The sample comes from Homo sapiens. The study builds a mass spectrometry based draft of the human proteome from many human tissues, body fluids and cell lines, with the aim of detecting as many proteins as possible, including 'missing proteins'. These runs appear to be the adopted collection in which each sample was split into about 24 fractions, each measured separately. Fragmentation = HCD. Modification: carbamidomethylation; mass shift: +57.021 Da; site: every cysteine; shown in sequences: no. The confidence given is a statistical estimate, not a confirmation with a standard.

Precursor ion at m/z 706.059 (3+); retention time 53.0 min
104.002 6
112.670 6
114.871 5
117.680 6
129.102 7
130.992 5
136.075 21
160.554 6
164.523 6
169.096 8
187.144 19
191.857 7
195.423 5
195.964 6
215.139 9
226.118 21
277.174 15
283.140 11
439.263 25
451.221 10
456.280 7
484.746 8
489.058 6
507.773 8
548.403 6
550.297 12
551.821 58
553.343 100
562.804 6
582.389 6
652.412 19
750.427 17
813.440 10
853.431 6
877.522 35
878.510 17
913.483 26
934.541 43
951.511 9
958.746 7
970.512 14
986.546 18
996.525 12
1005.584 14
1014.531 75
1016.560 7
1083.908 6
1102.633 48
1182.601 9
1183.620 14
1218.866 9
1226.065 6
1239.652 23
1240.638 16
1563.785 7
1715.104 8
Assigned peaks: 553.34 = y5, 277.17 = y5 2+, 652.41 = y6, 877.52 = y8, 439.26 = y8 2+, 934.54 = y9, 1005.58 = y10, 1102.63 = y11, 551.82 = y11 2+, 951.51 = y19 2+, 215.14 = b2, 750.43 = b8, 913.48 = b9, 1014.53 = b10, 507.77 = b10 2+, 1239.65 = b13, 996.53 = b10-H2O, 187.14 = a2, 169.10 = internal-PA, 226.12 = internal-PQ, 283.14 = internal-GPQ, 550.30 = internal-PAGPQV, 136.08 = Y immonium
Putative peptide: TLPRGGPAYTPAGPQVPPLAR
How sure: 90%
Mods: none
Formula: C96H154N28O26
Calculated monoisotopic mass: 2115.1589 Da
Matched intensity: 70%
Bonds covered: 9 of 20
Source protein: LIM domain-binding protein 3 (LDB3, O75112)
Organism: Homo sapiens
Measured neutral mass: 2115.155 Da
Order not shown by the fragments: T1-L2, P3-A8, P14-Q15, P17-R21